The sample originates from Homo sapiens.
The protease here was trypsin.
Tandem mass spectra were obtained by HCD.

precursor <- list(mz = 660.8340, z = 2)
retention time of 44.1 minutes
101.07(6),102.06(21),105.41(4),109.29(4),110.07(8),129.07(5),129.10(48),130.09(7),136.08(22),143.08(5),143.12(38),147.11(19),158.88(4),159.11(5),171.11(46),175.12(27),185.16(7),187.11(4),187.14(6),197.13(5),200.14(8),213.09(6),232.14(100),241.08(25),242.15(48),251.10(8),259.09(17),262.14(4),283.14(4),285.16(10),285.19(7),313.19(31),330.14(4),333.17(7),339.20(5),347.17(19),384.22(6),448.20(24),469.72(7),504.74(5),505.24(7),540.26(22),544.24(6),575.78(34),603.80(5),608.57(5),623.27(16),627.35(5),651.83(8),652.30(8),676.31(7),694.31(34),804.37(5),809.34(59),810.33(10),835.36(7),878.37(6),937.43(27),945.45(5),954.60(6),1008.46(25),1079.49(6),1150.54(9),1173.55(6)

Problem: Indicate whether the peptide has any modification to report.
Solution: Yes: deamidation on N11.

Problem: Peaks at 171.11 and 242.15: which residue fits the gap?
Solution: That is a gap of 71.04, so it matches alanine (A) (residue mass 71.04).

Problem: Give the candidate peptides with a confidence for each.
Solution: AVAAAKDAFEN[Deamidated]GR
Estimated probability: 99%

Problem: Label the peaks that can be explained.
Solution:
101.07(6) ?,102.06(21) Imm-E,105.41(4) ?,109.29(4) ?,110.07(8) ?,129.07(5) ?,129.10(48) ?,130.09(7) ?,136.08(22) ?,143.08(5) int. AA,143.12(38) a2,147.11(19) ?,158.88(4) ?,159.11(5) ?,171.11(46) b2,175.12(27) y1,185.16(7) ?,187.11(4) ?,187.14(6) ?,197.13(5) ?,200.14(8) int. AK,213.09(6) ?,232.14(100) y2,241.08(25) ?,242.15(48) b3,251.10(8) ?,259.09(17) ?,262.14(4) ?,283.14(4) ?,285.16(10) ?,285.19(7) a4,313.19(31) b4,330.14(4) y3-NH3,333.17(7) ?,339.20(5) ?,347.17(19) y3,384.22(6) b5,448.20(24) ?,469.72(7) ?,504.74(5) y9(2+),505.24(7) ?,540.26(22) y10(2+),544.24(6) ?,575.78(34) y11(2+),603.80(5) ?,608.57(5) ?,623.27(16) y5,627.35(5) b7,651.83(8) parent-H2O(2+),652.30(8) ?,676.31(7) ?,694.31(34) y6,804.37(5) ?,809.34(59) y7,810.33(10) ?,835.36(7) ?,878.37(6) ?,937.43(27) y8,945.45(5) ?,954.60(6) ?,1008.46(25) y9,1079.49(6) ?,1150.54(9) y11,1173.55(6) ?

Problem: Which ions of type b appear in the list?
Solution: b2, b3, b4, b5 and b7.

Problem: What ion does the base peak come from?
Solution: mz=232.14; ion=y2; description=the last 2 residues (GR), charge 1+

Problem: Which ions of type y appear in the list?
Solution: y1, y2, y3, y5, y6, y7, y8, y9, y10 and y11.

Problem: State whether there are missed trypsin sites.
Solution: 1, C-terminal to K6.